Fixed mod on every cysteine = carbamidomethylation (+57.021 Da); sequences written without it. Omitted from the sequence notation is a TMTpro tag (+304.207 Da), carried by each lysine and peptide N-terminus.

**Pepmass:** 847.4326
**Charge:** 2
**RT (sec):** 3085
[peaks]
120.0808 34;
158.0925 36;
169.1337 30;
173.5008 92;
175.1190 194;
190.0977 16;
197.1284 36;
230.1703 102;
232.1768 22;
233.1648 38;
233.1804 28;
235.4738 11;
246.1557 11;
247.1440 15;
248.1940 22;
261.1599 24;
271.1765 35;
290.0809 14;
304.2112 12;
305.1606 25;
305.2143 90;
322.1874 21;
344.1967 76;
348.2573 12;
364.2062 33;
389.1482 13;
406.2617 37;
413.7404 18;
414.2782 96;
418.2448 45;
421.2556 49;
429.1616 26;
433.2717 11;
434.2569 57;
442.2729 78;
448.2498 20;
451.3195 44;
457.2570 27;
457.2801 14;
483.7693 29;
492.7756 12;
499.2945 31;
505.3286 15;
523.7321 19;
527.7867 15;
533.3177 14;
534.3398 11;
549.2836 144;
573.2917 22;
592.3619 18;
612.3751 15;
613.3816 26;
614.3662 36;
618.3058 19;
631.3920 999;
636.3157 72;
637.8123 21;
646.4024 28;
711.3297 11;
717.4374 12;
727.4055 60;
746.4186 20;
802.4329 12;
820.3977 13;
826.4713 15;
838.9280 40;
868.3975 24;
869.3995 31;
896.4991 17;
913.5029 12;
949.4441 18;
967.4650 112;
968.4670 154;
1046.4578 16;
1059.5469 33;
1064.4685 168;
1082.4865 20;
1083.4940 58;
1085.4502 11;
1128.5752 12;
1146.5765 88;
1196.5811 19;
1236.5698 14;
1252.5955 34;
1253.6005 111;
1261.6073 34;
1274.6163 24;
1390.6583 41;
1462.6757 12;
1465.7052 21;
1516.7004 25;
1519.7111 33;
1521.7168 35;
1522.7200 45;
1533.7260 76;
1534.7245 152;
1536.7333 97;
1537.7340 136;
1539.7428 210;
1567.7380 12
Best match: HGLDVSACEVFR (near certain, 99%)
Monoisotopic mass: 1692.8578 Da; Bonds covered: 10 of 11; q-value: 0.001; Taxon: Rattus norvegicus; Neutral mass: 1692.851 Da; Residues the ladder does not order: C8-E9
Fragment assignments: 120.0808 -> immonium F, 158.0925 -> y1-NH3, 175.1190 -> y1, 305.1606 -> y2-NH3, 305.2143 -> tag ion, 322.1874 -> y2, 389.1482 -> internal-CEV, 414.2782 -> a1, 421.2556 -> y3, 442.2729 -> b1, 448.2498 -> b6-H2O++, 457.2570 -> b6++, 483.7693 -> b7-H2O++, 492.7756 -> b7++, 499.2945 -> b2, 612.3751 -> b3, 727.4055 -> b4, 826.4713 -> b5, 838.9280 -> prec-NH3++, 868.3975 -> y7, 913.5029 -> b6, 967.4650 -> y8, 1082.4865 -> y9, 1252.5955 -> y11
Probable co-eluting peptide: EDSPSEDPVFLR, 2+, precursor 847.93. Ions: 534.3398 -> y4, 549.2836 -> b2, 631.3920 -> y5, 636.3157 -> b3, 746.4186 -> y6, 820.3977 -> b5, 949.4441 -> b6, 1059.5469 -> y9, 1064.4685 -> b7, 1146.5765 -> y10, 1261.6073 -> y11

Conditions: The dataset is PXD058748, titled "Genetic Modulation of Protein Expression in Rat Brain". Species: Rattus norvegicus. Cleaved with trypsin. Acquisition: HCD on Orbitrap Fusion.